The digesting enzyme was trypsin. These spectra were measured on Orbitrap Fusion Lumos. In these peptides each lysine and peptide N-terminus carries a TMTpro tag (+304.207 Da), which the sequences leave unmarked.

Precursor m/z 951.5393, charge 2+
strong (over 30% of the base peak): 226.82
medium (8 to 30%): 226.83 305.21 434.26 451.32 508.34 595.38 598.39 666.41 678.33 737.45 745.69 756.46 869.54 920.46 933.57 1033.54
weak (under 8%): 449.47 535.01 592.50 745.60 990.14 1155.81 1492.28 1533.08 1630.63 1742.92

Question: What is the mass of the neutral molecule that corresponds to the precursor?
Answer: 1901.064 Da [(m/z − 1.00728) × 2].

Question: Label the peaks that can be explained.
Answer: y1 (451.32); y2 (598.39); y4 (756.46); y5 (869.54); b1 (434.26); b3 (678.33); b5 (920.46); b6 (1033.54); whole tag (305.21)

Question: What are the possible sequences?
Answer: EEDLEIISAFK
P(correct): 99%

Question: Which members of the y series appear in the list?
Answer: y1, y2, y4 and y5.

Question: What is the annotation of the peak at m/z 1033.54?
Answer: m/z 1033.54 corresponds to b6, i.e. the first 6 residues (EEDLEI), charge 1+.